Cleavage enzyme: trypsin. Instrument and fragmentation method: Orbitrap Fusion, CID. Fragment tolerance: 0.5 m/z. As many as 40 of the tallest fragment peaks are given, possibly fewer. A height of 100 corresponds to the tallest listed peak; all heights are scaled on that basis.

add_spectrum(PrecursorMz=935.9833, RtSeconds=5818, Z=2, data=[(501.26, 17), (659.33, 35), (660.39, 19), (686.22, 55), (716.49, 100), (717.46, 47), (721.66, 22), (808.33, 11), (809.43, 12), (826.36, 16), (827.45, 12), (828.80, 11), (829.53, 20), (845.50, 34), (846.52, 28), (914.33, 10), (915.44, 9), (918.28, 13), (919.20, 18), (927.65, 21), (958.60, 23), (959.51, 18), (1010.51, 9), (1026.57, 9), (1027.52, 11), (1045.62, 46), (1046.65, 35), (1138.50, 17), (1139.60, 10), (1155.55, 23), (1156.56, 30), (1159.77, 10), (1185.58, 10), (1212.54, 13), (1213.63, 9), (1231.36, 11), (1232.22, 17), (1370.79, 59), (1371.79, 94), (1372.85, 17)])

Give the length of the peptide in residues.
Residue count: 16.

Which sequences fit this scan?
VDTNAPDLSLEGPEGK[+229.1629], 0.99

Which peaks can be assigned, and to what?
659.33 -> y4 | 716.49 -> y5 | 845.50 -> y6 | 958.60 -> y7 | 1045.62 -> y8 | 1370.79 -> y11 | 686.22 -> y11²⁺ | 721.66 -> y12²⁺ | 501.26 -> b5 | 826.36 -> b8 | 1026.57 -> b10 | 1155.55 -> b11 | 1212.54 -> b12 | 808.33 -> b8-H2O | 809.43 -> b8-NH3 | 1138.50 -> b11-NH3 | 660.39 -> y4 isotope | 717.46 -> y5 isotope | 1046.65 -> y8 isotope | 1139.60 -> b11-NH3 isotope | 1213.63 -> b12 isotope

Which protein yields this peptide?
Neuroblast differentiation-associated protein AHNAK (AHNAK, Q09666), residues 1034 to 1049.

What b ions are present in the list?
b5, b8, b10, b11 and b12.